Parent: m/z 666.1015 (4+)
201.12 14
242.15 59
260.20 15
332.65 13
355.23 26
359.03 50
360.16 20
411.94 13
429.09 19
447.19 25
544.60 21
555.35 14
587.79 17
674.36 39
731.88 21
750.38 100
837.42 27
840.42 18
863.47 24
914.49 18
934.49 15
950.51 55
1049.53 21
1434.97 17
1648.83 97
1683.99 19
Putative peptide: LQLLSPFDVWDGKDLDDMTVLIK
Posterior probability: 90%
Also possible: none in contention
Mods: none
Calculated monoisotopic mass: 2660.3771 Da
Bond coverage: 9 of 22
Species: Nematostella vectensis
Neutral mass: 2660.377 Da
Residues whose order the peaks leave open: L1-Q2, L4-S5, P6-D8, G12-L15, D16-L21, I22-K23
Assigned peaks: 1648.83 (y14), 242.15 (b2), 674.36 (y12²⁺), 355.23 (b3), 447.19 (internal SPFD), 731.88 (y13²⁺), 360.16 (internal PFD), 914.49 (b8), 934.49 (y8), 260.20 (y2), 555.35 (b5)

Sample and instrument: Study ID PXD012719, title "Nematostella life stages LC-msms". Organism of origin: Nematostella vectensis. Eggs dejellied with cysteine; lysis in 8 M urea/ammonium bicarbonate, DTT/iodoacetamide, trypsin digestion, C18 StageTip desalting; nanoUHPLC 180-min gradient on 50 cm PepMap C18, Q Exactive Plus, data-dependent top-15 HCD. Digested with trypsin. Processing: isotope clusters collapsed and converted to charge 1; other peaks left as measured.